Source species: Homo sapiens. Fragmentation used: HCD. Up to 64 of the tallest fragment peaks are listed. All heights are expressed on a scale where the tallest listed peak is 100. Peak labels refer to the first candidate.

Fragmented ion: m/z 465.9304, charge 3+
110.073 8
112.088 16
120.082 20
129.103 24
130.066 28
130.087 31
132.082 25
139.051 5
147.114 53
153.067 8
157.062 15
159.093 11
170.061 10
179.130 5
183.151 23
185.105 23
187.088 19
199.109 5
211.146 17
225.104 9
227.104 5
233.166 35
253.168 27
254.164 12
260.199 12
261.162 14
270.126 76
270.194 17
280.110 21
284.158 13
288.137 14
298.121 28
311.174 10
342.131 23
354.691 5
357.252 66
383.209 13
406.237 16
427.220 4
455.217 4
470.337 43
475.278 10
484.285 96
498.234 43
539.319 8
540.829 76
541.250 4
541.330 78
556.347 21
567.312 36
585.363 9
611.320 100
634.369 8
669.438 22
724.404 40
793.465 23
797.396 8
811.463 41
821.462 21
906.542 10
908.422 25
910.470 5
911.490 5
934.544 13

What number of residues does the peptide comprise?
Peptide length = 11 residues.

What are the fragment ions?
Imm-R-NH3: 112.088
y1-H2O: 129.103
y1-NH3: 130.087
y1: 147.114
Imm-W: 159.093
y3^2: 179.130
y2: 260.199
b4-H2O^2: 284.158
a2: 288.137
b2-H2O: 298.121
int(PED): 342.131
y3: 357.252
int(RPE): 383.209
y7^2: 406.237
int(PEDL): 455.217
y4: 470.337
y8-H2O^2: 475.278
y8^2: 484.285
int(RPED): 498.234
y9^2: 540.829
y9^2 M+1: 541.330
b4-H2O: 567.312
y5: 585.363
y7: 811.463

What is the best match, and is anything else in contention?
EWLRPEDLPIK (0.99)

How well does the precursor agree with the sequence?
Theoretical m/z = 465.9259, thus error = +9.7 ppm.

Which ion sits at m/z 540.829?
The peak at m/z 540.829 belongs to y9^2, i.e. the last 9 residues (LRPEDLPIK), charge 2+.